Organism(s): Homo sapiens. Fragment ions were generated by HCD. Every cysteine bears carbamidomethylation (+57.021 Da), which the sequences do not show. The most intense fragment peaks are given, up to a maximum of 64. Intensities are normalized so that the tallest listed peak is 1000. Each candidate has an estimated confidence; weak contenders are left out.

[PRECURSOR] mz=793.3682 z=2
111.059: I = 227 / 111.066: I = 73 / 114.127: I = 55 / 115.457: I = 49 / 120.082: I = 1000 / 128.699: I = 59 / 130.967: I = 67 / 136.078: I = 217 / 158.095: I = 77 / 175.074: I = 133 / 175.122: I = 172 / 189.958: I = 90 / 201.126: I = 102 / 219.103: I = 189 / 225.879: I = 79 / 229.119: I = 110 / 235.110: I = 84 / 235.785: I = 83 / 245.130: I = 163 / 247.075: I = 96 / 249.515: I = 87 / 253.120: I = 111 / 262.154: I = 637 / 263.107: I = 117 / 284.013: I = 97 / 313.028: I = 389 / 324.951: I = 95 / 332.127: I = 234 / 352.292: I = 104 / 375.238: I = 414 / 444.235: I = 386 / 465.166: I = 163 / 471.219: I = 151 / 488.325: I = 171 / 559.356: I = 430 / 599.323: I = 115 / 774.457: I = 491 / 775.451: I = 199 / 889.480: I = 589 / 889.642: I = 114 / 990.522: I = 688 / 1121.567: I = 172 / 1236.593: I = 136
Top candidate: DSFDMTDSQALISR
Conf.: very high
Formula: C65H104N18O26S
Calculated mass: 1584.7090 Da
Matched intensity: 66%
Bonds covered: 10 of 13
Protein match: Ataxin-7-like protein 3 (ATXN7L3, Q14CW9)
Residues: 258-271
Species: Homo sapiens
Neutral mass: 1584.722 Da
Residues whose order the peaks leave open: D1-F3, S8-Q9
Labelled peaks:
mz,ion
120.082,immonium F
158.095,y1-NH3
175.074,a2
175.122,y1
201.126,internal IS
235.110,internal SF
245.130,y2-NH3
247.075,internal DM
262.154,y2
263.107,internal FD
332.127,b3-H2O
375.238,y3
465.166,b4
488.325,y4
559.356,y5
774.457,y7
889.480,y8
990.522,y9
1121.567,y10
1236.593,y11